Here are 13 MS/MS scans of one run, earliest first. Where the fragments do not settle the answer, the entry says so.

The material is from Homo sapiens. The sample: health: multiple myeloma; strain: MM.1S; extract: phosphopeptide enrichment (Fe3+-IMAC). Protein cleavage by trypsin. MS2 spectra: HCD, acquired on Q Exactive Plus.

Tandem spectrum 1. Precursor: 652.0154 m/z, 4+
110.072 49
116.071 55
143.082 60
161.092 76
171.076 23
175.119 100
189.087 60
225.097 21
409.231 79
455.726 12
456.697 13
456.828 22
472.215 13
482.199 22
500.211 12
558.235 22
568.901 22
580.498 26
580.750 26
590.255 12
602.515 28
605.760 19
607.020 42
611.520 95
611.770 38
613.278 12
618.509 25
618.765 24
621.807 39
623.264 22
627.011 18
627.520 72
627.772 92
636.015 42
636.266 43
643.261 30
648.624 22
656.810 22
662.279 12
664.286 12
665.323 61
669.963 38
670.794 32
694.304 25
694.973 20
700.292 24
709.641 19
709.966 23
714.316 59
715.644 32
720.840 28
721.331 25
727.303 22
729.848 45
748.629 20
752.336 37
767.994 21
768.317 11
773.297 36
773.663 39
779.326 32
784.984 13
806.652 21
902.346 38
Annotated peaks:
175.119	y1
409.231	y3
670.794	y10++
714.316	y11++
189.087	b2
500.211	b5
773.297	b8
902.346	b9
618.765	y9-NH3++
621.807	y10-H3PO4++
662.279	y10-NH3++
665.323	y11-H3PO4++
729.848	y12-H3PO4++
171.076	b2-H2O
482.199	b5-H2O
161.092	a2
472.215	a5
627.520	p-H3PO4++++
636.015	p-CH4SO++++
110.072	immonium H
627.772	p-H3PO4++++ 13C
636.266	p-CH4SO++++ 13C
Interpretation: STSSHGTDEM(+15.99)ESSSYRDRS(+79.97)PHR
Certainty: favoured, 65%
Other contenders: STSSHGTDEM(+15.99)ESSS(+79.97)YRDRSPHR, outside chance, 15%; STSSHGTDEM(+15.99)ESS(+79.97)SYRDRSPHR, outside chance, 10%
These differ only in where the modification sits.
Measured neutral mass: 2604.032 Da

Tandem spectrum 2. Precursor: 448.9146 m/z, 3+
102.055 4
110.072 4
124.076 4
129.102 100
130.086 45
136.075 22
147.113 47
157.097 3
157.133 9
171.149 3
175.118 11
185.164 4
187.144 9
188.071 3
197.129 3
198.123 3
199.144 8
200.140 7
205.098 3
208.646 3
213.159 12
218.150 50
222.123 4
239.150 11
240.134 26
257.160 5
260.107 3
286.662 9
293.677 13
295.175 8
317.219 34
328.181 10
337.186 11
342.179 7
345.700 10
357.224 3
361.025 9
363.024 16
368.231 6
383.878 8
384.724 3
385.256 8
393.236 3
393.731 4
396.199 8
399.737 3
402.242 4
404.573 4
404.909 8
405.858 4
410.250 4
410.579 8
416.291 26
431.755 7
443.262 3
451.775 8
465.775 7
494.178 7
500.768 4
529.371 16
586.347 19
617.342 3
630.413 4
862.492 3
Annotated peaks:
147.113	y1
218.150	y2
317.219	y3
416.291	y4
208.646	y4++
529.371	y5
630.413	y6
257.160	b2
385.256	b3
129.102	y1-H2O
130.086	y1-NH3
200.140	y2-H2O
431.755	y8-H3PO4++
239.150	b2-H2O
240.134	b2-NH3
368.231	b3-NH3
617.342	b5-H3PO4
465.775	b8-H3PO4++
171.149	internal VV-CO
185.164	internal LV-CO
199.144	internal VV
213.159	internal LV
136.075	immonium Y
Interpretation: KQKS(+79.97)YTLVVAK
Certainty: probable, 95%
Other contenders: KQKSYT(+79.97)LVVAK, outside chance, 5%
These differ only in where the modification sits.
Modified residues: phosphorylation on S4 | Measured neutral mass: 1343.722 Da | Stretches of unproven order: K1-Q2, S4-Y5

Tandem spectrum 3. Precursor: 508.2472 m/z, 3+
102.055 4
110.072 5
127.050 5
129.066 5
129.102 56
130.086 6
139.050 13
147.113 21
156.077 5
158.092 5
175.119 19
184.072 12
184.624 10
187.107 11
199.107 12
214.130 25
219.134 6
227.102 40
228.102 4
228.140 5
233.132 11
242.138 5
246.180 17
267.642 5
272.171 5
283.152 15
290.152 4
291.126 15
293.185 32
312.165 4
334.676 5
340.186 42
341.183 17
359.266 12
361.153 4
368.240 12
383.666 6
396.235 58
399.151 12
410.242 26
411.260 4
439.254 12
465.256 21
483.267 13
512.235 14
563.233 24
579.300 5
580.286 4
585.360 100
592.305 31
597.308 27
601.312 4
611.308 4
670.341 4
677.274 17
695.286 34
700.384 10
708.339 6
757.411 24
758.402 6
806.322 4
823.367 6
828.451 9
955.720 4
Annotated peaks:
147.113	y1
246.180	y2
359.266	y3
585.360	y5
293.185	y5++
700.384	y6
757.411	y7
828.451	y8
214.130	b2
291.126	b5++
695.286	b6
383.666	b7++
129.102	y1-H2O
130.086	y1-NH3
283.152	b3-H3PO4
396.235	b4-H3PO4
483.267	b5-H3PO4
563.233	b5-H2O
242.138	b5-H3PO4++
597.308	b6-H3PO4
677.274	b6-H2O
334.676	b7-H3PO4++
806.322	b8-NH3
129.066	internal AG
199.107	internal PE-CO
227.102	internal PE
340.186	internal PEI
399.151	internal GDPE
439.254	internal PEIV
102.055	immonium E
Interpretation: RGS(+79.97)LSNAGDPEIVK
Certainty: secure, 99%
Other contenders: none in contention
Modified residues: phosphorylation on S3 | Measured neutral mass: 1521.720 Da | Stretches of unproven order: R1-G2, S3-S5, P10-E11

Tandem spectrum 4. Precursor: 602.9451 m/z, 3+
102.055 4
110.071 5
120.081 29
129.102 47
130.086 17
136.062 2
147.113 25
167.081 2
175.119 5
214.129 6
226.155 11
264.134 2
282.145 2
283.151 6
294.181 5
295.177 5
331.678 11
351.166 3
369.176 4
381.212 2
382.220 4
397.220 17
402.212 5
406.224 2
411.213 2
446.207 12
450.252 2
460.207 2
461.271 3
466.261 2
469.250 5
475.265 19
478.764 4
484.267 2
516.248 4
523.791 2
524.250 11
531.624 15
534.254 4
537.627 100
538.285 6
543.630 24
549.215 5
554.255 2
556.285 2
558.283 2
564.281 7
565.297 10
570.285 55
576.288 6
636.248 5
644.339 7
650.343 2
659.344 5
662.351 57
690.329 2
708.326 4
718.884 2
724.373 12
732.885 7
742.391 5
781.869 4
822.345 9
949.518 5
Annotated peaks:
147.113	y1
294.181	y2
381.212	y3
565.297	y5
283.151	y5++
662.351	y6
331.678	y6++
214.129	b2
129.102	y1-H2O
130.086	y1-NH3
644.339	y6-H2O
478.764	y9-H3PO4++
382.220	b4-H3PO4
469.250	b5-H3PO4
549.215	b5-H2O
556.285	b6-H3PO4
636.248	b6-H2O
822.345	b8-H3PO4
460.207	b9-H3PO4++
524.250	b10-H3PO4++
781.869	b15-H3PO4++
570.285	p-H3PO4+++
226.155	internal PK
264.134	internal PPS-H2O
282.145	internal PPS
369.176	internal PPSS
516.248	internal PPSSF
120.081	immonium F
Interpretation: RGS(+79.97)VSSVS(+79.97)PKPPSSFK
Certainty: probable, 90%
Other contenders: RGSVS(+79.97)SVS(+79.97)PKPPSSFK, outside chance, 5%
These differ only in where the modification sits.
Modified residues: phosphorylation on S3 and phosphorylation on S8 | Measured neutral mass: 1805.813 Da | Stretches of unproven order: R1-G2, S3-K10, P12-S13

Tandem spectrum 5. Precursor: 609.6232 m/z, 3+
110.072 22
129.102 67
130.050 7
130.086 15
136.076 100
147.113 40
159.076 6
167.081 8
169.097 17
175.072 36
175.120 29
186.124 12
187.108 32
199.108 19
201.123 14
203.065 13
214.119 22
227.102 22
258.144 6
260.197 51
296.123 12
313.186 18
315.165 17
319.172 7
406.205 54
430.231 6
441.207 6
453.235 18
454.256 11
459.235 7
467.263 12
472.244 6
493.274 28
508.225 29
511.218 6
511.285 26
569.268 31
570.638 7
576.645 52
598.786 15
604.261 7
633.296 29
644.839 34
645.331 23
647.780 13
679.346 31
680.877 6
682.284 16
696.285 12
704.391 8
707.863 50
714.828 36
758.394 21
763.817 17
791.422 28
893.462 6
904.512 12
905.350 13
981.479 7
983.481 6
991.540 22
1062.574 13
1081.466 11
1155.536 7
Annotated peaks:
147.113	y1
260.197	y2
704.391	y7
791.422	y8
904.512	y9
991.540	y10
1062.574	y11
644.839	y13++
214.119	b3
315.165	b4
129.102	y1-H2O
130.086	y1-NH3
679.346	y14-H3PO4++
707.863	y15-H3PO4++
758.394	y16-H3PO4++
441.207	b6-H3PO4
186.124	a3
258.144	internal GVT
Interpretation: GGVTGS(+79.97)PEASISGSKGDLK
Certainty: secure, 99%
Other contenders: none in contention
Modified residues: phosphorylation on S6 | Measured neutral mass: 1825.848 Da | Stretches of unproven order: G1-V3, G5-S6, P7-E8, G13-D17

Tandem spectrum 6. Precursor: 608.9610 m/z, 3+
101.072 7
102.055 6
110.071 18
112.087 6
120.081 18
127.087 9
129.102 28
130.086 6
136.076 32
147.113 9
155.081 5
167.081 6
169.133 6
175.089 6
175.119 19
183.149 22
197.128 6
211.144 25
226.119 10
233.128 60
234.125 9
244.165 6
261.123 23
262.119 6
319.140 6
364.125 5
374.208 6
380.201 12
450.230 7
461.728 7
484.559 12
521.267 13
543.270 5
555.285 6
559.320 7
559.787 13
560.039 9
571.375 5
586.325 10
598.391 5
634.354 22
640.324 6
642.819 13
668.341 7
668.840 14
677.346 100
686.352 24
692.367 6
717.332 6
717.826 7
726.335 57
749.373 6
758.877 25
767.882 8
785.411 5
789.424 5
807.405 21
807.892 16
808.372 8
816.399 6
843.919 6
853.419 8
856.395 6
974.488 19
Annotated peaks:
175.119	y1
450.230	y4
521.267	y5
634.354	y6
749.373	y7
974.488	y9
726.335	y13++
484.559	y13+++
856.395	y15++
211.144	b2
374.208	b3
677.346	y13-H3PO4++
717.332	y13-H2O++
717.826	y13-NH3++
758.877	y14-H3PO4++
807.405	y15-H3PO4++
183.149	a2
127.087	internal PG-CO
155.081	internal PG
226.119	internal PQ
233.128	internal PY-CO
261.123	internal PY
101.072	immonium Q
112.087	immonium R-NH3
136.076	immonium Y
Interpretation: IPYPGRS(+79.97)PQDLASTSR
Certainty: secure, 99%
Other contenders: none in contention
Modified residues: phosphorylation on S7 | Measured neutral mass: 1823.861 Da | Stretches of unproven order: P4-S7, P8-Q9, S13-S15

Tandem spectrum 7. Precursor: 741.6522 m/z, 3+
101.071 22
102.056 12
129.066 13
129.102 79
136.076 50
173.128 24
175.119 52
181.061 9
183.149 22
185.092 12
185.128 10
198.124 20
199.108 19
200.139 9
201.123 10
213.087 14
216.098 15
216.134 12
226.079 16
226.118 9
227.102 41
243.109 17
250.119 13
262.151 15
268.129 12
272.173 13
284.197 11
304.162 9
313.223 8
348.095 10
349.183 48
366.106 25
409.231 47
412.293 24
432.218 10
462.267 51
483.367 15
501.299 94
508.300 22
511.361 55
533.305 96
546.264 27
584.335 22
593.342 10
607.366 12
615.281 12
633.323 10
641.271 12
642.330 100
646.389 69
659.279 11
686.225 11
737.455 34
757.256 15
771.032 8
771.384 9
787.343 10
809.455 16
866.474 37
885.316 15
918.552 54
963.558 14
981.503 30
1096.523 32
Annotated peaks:
175.119	y1
262.151	y2
349.183	y3
462.267	y4
533.305	y5
646.389	y6
809.455	y7
866.474	y8
981.503	y9
1096.523	y10
216.134	b2
686.225	b6
757.256	b7
885.316	b8
198.124	b2-H2O
199.108	b2-NH3
366.106	b3-NH3
659.279	b7-H3PO4
787.343	b8-H3PO4
101.071	immonium Q
136.076	immonium Y
Interpretation: KSS(+79.97)MDGAQNQDDGYLALSSR
Certainty: favoured, 80%
Other contenders: KS(+79.97)SMDGAQNQDDGYLALSSR, outside chance, 15%
These differ only in where the modification sits.
Measured neutral mass: 2221.935 Da

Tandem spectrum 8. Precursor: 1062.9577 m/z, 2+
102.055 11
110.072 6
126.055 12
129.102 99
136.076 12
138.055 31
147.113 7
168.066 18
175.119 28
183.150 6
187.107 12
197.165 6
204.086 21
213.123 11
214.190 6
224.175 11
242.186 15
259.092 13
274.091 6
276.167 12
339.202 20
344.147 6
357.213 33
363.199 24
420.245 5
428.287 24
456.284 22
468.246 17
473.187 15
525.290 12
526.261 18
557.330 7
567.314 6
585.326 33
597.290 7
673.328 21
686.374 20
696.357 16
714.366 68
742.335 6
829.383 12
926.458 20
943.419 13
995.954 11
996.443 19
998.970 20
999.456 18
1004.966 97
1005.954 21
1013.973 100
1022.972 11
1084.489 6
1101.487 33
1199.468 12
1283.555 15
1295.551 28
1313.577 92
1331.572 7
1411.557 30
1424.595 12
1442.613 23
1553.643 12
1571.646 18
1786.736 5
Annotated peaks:
175.119	y1
276.167	y2
363.199	y3
526.261	y4
673.328	y5
1199.468	y10
1411.557	y12
242.186	b2
357.213	b3
456.284	b4
585.326	b5
714.366	b6
926.458	b8
829.383	y7-H3PO4
943.419	y8-H3PO4
1101.487	y10-H3PO4
1313.577	y12-H3PO4
1442.613	y13-H3PO4
1571.646	y14-H3PO4
224.175	b2-H2O
339.202	b3-H2O
567.314	b5-H2O
696.357	b6-H2O
996.443	b9-NH3
214.190	a2
428.287	a4
557.330	a5
686.374	a6
1013.973	p-H3PO4++
259.092	internal EE
344.147	internal DVE
473.187	internal DVEE
102.055	immonium E
136.076	immonium Y
Interpretation: KLDVEEPDSANSS(+79.97)FYSTR
Certainty: favoured, 70%
Other contenders: KLDVEEPDSANS(+79.97)SFYSTR, outside chance, 25%
These differ only in where the modification sits.
Measured neutral mass: 2123.901 Da

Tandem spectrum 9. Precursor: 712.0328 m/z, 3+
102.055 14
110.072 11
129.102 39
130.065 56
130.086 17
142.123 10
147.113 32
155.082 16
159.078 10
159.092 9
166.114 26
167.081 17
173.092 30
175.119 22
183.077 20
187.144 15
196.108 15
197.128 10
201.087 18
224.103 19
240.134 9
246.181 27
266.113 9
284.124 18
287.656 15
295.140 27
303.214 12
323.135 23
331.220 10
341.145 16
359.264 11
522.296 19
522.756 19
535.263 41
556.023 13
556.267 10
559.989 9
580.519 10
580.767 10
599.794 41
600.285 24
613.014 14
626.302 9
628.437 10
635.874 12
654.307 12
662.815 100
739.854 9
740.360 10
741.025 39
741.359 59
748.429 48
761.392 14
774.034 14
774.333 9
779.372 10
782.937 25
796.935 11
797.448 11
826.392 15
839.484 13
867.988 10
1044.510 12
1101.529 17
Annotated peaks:
147.113	y1
246.181	y2
359.264	y3
628.437	y6
635.874	y12++
748.429	y14++
201.087	b2
129.102	y1-H2O
130.086	y1-NH3
782.937	y15-H3PO4++
839.484	y16-H3PO4++
867.988	y17-H3PO4++
183.077	b2-H2O
284.124	b3-H2O
341.145	b4-H2O
102.055	a1
173.092	a2
Interpretation: EATGLS(+79.97)PQAAQEKDGIVIVK
Certainty: secure, 99%
Other contenders: none in contention
Modified residues: phosphorylation on S6 | Measured neutral mass: 2133.077 Da | Stretches of unproven order: E1-A2, T3-S6, P7-Q8, A9-D14, G15-V17

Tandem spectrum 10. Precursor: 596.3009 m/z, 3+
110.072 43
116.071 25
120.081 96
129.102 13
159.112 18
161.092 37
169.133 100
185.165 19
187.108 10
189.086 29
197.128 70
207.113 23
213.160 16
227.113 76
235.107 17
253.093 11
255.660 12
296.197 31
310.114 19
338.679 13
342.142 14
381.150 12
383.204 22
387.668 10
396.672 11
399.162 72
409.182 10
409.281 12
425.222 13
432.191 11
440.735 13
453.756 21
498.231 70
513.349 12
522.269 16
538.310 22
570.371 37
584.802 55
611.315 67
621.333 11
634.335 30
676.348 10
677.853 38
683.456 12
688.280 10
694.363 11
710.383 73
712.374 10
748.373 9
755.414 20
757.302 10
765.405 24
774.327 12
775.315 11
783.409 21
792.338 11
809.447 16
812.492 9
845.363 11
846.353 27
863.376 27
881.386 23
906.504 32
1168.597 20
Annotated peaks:
227.113	y2
342.142	y3
399.162	y4
498.231	y5
611.315	y6
710.383	y7
809.447	y8
906.504	y9
453.756	y9++
881.386	b8
381.150	y4-H2O
425.222	b4-H3PO4
538.310	b5-H3PO4
712.374	b7-H3PO4
792.338	b7-H2O
396.672	b7-H2O++
783.409	b8-H3PO4
863.376	b8-H2O
432.191	b8-H2O++
440.735	b9-H3PO4++
296.197	internal PVV
310.114	internal GDH
409.182	internal VGDH
409.281	internal PVVL
110.072	immonium H
Interpretation: QRAS(+79.97)LSSAPVVLVGDHA
Certainty: probable, 85%
Other contenders: QRASLS(+79.97)SAPVVLVGDHA, outside chance, 10%
These differ only in where the modification sits.
Modified residues: phosphorylation on S4 | Measured neutral mass: 1785.881 Da | Stretches of unproven order: Q1-A8, H16-A17

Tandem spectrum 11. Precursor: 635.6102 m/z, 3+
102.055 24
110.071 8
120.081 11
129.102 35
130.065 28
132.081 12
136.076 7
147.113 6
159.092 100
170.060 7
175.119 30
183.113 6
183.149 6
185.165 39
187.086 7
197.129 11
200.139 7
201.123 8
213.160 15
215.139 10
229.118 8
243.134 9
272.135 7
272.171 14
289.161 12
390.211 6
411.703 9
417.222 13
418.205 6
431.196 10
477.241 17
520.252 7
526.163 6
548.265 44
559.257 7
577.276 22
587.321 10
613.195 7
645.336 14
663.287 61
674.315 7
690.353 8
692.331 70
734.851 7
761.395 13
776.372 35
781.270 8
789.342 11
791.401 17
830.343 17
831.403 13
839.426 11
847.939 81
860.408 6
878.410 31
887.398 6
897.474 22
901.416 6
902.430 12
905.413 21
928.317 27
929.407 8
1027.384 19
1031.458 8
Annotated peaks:
175.119	y1
417.222	y3
548.265	y4
663.287	y5
776.372	y6
905.413	y7
887.398	y7-H2O
559.257	b5-H2O
789.342	b7-H3PO4
902.430	b8-H3PO4
1031.458	b9-H3PO4
102.055	immonium E
Interpretation: TDKTMT(+79.97)ELEIDMNQR
Certainty: uncertain, 60%
Other contenders: TDKT(+79.97)MTELEIDMNQR, outside chance, 25%; T(+79.97)DKTMTELEIDMNQR, outside chance, 10%
These differ only in where the modification sits.
Measured neutral mass: 1903.809 Da

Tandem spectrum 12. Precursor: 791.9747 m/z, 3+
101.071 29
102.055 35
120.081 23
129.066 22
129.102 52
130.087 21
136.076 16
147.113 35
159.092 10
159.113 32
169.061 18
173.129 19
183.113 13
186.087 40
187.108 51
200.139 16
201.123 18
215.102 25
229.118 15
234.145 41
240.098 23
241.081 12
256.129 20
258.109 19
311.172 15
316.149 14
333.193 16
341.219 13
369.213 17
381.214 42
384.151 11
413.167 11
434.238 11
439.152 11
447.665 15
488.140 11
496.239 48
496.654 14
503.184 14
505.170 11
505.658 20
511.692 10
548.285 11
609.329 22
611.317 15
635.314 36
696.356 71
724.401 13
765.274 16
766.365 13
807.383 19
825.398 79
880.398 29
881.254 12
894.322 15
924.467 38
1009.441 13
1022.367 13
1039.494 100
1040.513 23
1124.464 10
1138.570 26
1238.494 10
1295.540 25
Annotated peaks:
147.113	y1
234.145	y2
381.214	y3
496.239	y4
609.329	y5
696.356	y6
825.398	y7
924.467	y8
1039.494	y9
1138.570	y10
186.087	b2
129.102	y1-H2O
130.087	y1-NH3
807.383	y7-H2O
169.061	b2-NH3
384.151	b4-H3PO4
173.129	internal SI-CO
183.113	internal SI-H2O
187.108	internal VD-CO
201.123	internal SI
215.102	internal VD
229.118	internal VE
240.098	internal QE-H2O
258.109	internal QE
316.149	internal VES
101.071	immonium Q
102.055	immonium E
120.081	immonium F
Interpretation: GQES(+79.97)S(+79.97)SDQEQVDVESIDFSK
Certainty: uncertain, 40%
Other contenders: GQES(+79.97)SS(+79.97)DQEQVDVESIDFSK, uncertain, 40%; GQESS(+79.97)S(+79.97)DQEQVDVESIDFSK, outside chance, 20%
These differ only in where the modification sits.
Measured neutral mass: 2372.902 Da

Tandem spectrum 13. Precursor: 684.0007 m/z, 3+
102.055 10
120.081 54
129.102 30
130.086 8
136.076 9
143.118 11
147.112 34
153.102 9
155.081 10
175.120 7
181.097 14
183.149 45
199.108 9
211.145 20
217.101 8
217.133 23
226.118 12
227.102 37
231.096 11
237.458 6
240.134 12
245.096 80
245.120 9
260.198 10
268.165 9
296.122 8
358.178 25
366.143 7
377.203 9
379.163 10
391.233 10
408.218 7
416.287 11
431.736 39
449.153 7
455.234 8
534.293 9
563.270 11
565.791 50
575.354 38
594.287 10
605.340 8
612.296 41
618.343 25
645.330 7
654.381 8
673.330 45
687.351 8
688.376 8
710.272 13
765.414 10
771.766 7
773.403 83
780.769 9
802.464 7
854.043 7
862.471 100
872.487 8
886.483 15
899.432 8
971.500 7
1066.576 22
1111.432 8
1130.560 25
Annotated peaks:
147.112	y1
377.203	y3
563.270	y5
773.403	y7
886.483	y8
1130.560	y10
565.791	y10++
710.272	b6
129.102	y1-H2O
130.086	y1-NH3
1066.576	y10-CH4SO
612.296	b6-H3PO4
358.178	internal LPM(+15.99)
455.234	internal PLPM(+15.99)
102.055	immonium E
Interpretation: QS(+79.97)ATEIPLPM(+15.99)LPLADTEK
Certainty: uncertain, 50%
Other contenders: QSAT(+79.97)EIPLPM(+15.99)LPLADTEK, uncertain, 40%
These differ only in where the modification sits.
Measured neutral mass: 2048.980 Da